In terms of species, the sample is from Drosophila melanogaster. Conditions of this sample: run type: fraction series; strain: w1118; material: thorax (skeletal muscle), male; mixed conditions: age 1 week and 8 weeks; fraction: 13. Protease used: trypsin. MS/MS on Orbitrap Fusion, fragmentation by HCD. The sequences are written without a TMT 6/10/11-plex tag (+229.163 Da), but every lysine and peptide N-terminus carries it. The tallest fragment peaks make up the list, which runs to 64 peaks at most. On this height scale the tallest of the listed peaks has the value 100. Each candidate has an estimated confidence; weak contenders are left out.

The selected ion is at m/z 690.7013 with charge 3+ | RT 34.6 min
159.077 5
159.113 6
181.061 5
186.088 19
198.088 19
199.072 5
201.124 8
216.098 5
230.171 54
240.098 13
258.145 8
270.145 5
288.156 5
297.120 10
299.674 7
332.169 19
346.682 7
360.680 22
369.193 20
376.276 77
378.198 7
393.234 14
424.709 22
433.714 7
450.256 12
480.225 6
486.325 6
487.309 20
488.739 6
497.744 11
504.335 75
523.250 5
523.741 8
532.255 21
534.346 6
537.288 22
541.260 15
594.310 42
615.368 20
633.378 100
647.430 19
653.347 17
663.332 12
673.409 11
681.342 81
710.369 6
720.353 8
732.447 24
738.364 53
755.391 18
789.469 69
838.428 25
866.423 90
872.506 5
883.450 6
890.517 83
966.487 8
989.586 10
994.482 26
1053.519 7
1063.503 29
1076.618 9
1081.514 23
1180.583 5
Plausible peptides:
  YGSGSGQQSVTGVEQK, 99%
Mods: only the fixed ones
Calculated monoisotopic mass: 2069.0795 Da
Cleavages seen: 15 of 15
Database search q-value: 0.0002
Protein's organism: Drosophila melanogaster
Ion assignments: 376.276: y1; 504.335: y2; 633.378: y3; 732.447: y4; 789.469: y5; 890.517: y6; 989.586: y7; 1076.618: y8; 393.234: b1; 450.256: b2; 537.288: b3; 594.310: b4; 681.342: b5; 738.364: b6; 866.423: b7; 994.482: b8; 1081.514: b9; 1180.583: b10; 486.325: y2-H2O; 487.309: y2-NH3; 615.368: y3-H2O; 872.506: y6-H2O; 663.332: b5-H2O; 720.353: b6-H2O; 1063.503: b9-H2O; 653.347: a5; 710.369: a6; 838.428: a7; 966.487: a8; 1053.519: a9; 159.077: int(TG); 186.088: int(GQ); 198.088: int(QS-H2O); 201.124: int(VT); 216.098: int(QS); 258.145: int(VTG); 270.145: int(SVT-H2O); 288.156: int(SVT); 230.171: whole tag